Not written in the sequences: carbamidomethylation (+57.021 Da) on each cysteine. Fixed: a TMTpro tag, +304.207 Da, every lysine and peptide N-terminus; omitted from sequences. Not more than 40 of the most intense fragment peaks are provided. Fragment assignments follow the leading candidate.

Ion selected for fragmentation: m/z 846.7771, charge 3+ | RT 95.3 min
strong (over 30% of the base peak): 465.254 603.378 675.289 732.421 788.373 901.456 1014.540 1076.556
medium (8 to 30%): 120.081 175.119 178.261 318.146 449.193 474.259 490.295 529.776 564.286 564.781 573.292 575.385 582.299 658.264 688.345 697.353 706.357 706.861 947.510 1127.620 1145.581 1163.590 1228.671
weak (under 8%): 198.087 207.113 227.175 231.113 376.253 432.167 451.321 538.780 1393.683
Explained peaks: 175.119 is y1 +R | 449.193 is y3 +CN | 675.289 is y5 +PE | 788.373 is y6 +I | 901.456 is y7 +I | 1014.540 is y8 +L | 1127.620 is y9 +L | 1228.671 is y10 +T | 376.253 is b1 +A | 490.295 is b2 +N | 603.378 is b3 +I | 732.421 is b4 +E | 947.510 is b6 +NT | 1076.556 is b7 +E | 1163.590 is b8 +S | 432.167 is y3-NH3 | 658.264 is y5-NH3 | 1145.581 is b8-H2O | 1393.683 is b10-H2O | 575.385 is a3 | 227.175 is int. LL | 120.081 is immonium F
Shortlist:
1) ANIENTESFTLLIIPECNR, probability 99%
Modifications: only the fixed ones
Calculated monoisotopic mass: 2537.3120 Da
Precursor mass error: -1.0 ppm
Intensity explained: 68%
Cleavages seen: 15 of 18
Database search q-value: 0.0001
Protein: Titin (Ttn, A2ASS6)
Location: 22610-22628
Protein's organism: Mus musculus
Order not fixed by the main ion series: N5-T6, P15-E16, C17-N18

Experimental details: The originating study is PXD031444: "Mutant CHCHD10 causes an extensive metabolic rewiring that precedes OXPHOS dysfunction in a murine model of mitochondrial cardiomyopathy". The sample derives from Mus musculus. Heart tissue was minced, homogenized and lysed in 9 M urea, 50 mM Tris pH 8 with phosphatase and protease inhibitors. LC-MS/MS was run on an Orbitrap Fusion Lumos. Sample details: material: heart. Protease used: trypsin. Instrument used: Orbitrap Fusion Lumos. Fragmentation used: HCD.